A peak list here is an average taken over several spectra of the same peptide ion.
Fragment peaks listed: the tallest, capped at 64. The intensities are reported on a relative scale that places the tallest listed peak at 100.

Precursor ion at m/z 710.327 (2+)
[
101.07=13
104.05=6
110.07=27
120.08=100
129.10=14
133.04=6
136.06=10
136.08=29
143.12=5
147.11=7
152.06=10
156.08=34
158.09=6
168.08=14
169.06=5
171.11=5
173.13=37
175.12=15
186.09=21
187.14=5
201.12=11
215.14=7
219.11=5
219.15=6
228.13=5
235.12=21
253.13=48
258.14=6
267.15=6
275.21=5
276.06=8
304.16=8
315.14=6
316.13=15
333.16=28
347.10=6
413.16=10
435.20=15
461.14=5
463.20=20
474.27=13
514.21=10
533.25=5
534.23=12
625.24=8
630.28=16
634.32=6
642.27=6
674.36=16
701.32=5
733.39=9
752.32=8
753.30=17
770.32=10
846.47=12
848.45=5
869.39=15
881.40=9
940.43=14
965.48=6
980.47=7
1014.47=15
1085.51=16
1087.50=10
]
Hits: {"QGFFAVQQTC[+57.0215]PH": "99%"}
Calculated monoisotopic mass: 1418.6401 Da
Share of listed intensity explained: 61%
Backbone bonds with an ion: 10 of 11
Taxon: Escherichia coli
Ion assignments:
156.08  y(1)
253.13  y(2)
413.16  y(3)
514.21  y(4)
642.27  y(5)
770.32  y(6)
869.39  y(7)
435.20  y(7)^2
940.43  y(8)
1087.50  y(9)
186.09  b(2)
333.16  b(3)
235.12  y(2)-18
625.24  y(5)-17
752.32  y(6)-18
753.30  y(6)-17
168.08  b(2)-18
169.06  b(2)-17
315.14  b(3)-18
316.13  b(3)-17
463.20  b(4)-17
533.25  b(5)-18
534.23  b(5)-17
101.07  a(1)
158.09  a(2)
701.32  p-18^2
143.12  int AV-28
171.11  int AV
219.11  int FA
228.13  int VQ
110.07  imm. H
120.08  imm. F
133.04  imm. C(cam)

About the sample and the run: The sample was prepared from Escherichia coli. Fragmentation mode: HCD.